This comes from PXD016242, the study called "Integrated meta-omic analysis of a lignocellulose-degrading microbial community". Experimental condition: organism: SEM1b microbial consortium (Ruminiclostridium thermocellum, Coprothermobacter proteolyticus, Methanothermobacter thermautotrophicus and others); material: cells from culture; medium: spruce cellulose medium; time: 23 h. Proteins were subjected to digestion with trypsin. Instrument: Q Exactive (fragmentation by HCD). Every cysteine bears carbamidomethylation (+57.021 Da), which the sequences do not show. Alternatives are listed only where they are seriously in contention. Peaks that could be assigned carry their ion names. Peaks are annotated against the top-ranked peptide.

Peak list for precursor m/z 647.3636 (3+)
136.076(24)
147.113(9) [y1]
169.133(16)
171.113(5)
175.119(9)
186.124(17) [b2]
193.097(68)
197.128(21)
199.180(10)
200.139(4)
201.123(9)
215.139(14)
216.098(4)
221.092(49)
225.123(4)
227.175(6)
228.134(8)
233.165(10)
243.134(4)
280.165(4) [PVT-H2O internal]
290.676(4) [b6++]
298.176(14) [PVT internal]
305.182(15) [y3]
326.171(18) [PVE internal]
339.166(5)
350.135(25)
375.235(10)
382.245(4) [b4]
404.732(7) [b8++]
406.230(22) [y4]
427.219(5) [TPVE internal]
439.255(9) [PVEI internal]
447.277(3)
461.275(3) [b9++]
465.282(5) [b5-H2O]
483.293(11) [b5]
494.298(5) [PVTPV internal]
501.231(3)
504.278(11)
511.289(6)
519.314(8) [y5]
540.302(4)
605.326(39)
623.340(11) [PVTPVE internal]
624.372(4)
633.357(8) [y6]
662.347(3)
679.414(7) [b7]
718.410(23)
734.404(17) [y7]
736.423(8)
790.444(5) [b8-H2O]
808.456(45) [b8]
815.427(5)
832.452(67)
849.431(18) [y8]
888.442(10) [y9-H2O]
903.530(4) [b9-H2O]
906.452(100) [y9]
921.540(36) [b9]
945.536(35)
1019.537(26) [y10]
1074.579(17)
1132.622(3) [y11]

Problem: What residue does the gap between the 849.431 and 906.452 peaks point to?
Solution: The residue matching the gap of 57.021 is glycine (G), residue mass 57.021.

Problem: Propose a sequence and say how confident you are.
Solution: GKPVTPVEIIGDTNLTGTK
Match confidence: 0.99

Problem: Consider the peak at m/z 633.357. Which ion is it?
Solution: The ion at m/z 633.357 is y6, corresponding to the last 6 residues (NLTGTK), charge 1+.

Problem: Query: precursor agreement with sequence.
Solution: That is an error of +3.3 ppm, since the calculated m/z is 647.3615.

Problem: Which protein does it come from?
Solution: DNA gyrase subunit B (gyrB, A3DHZ9, Acetivibrio thermocellus), residues 153 to 171.